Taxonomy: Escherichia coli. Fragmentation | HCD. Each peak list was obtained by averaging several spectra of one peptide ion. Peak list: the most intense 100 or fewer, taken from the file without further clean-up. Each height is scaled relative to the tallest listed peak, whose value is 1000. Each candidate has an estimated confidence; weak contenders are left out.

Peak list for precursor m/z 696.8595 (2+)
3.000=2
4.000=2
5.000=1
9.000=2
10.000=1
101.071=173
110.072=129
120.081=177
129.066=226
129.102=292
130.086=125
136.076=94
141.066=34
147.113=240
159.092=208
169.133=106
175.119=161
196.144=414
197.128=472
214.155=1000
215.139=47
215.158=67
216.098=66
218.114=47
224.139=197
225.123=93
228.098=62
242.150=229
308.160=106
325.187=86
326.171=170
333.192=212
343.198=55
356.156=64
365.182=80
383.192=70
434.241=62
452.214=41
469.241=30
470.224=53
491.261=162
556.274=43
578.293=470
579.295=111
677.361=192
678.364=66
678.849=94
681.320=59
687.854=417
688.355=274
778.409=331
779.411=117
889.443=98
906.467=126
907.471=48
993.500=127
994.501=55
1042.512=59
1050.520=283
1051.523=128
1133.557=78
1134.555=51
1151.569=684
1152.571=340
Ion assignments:
m/z 147.113: y1+
m/z 333.192: y2+
m/z 434.241: y3+
m/z 491.261: y4+
m/z 578.293: y5+
m/z 677.361: y6+
m/z 778.409: y7+
m/z 906.467: y8+
m/z 993.500: y9+
m/z 1050.520: y10+
m/z 1151.569: y11+
m/z 242.150: b2+
m/z 343.198: b3+
m/z 129.102: y1-H2O+
m/z 130.086: y1-NH3+
m/z 889.443: y8-NH3+
m/z 1133.557: y11-H2O+
m/z 224.139: b2-H2O+
m/z 225.123: b2-NH3+
m/z 325.187: b3-H2O+
m/z 326.171: b3-NH3+
m/z 383.192: b4-NH3+
m/z 469.241: b5-H2O+
m/z 470.224: b5-NH3+
m/z 1042.512: b11-H2O+
m/z 101.071: a1+
m/z 214.155: a2+
m/z 687.854: precursor-H2O++
m/z 197.128: int IT-H2O
m/z 215.139: int IT
m/z 216.098: int SQ
m/z 159.092: imm(W)
m/z 215.158: a2+ M+1
m/z 579.295: y5+ M+1
m/z 678.364: y6+ M+1
m/z 688.355: precursor-H2O++ M+1
m/z 779.411: y7+ M+1
m/z 907.471: y8+ M+1
m/z 994.501: y9+ M+1
m/z 1051.523: y10+ M+1
m/z 1134.555: y11-H2O+ M+1
m/z 1152.571: y11+ M+1
Candidates:
1. QITGSQTVSGTWK, 99%
Mods: none
Calculated monoisotopic mass: 1391.7045 Da
Bond coverage: 11 of 12
Protein: Lipopolysaccharide export system permease protein LptG (lptG, P0ADC6)
Species: Escherichia coli